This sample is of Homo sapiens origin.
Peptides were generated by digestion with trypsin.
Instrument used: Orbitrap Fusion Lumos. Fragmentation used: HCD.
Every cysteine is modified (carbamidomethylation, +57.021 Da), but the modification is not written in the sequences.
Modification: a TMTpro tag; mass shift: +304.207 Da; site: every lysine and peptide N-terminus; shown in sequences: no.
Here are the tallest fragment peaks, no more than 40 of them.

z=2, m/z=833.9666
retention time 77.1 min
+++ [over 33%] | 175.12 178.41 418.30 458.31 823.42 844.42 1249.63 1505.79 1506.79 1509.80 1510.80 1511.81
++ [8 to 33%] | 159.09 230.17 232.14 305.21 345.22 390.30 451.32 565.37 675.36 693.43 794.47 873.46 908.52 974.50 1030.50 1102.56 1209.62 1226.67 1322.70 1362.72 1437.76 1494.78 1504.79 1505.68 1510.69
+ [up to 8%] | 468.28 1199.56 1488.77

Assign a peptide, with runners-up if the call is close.
IFGATNWDLIGR
How sure: near certain, 99%

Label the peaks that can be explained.
* 159.09 = immonium W
* 175.12 = y1
* 232.14 = y2
* 305.21 = intact tag
* 345.22 = y3
* 390.30 = a1
* 418.30 = b1
* 458.31 = y4
* 565.37 = b2
* 693.43 = b4
* 794.47 = b5
* 873.46 = y7
* 908.52 = b6
* 974.50 = y8
* 1102.56 = y10
* 1209.62 = b8
* 1249.63 = y11
* 1322.70 = b9

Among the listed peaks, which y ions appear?
y1, y2, y3, y4, y7, y8, y10 and y11.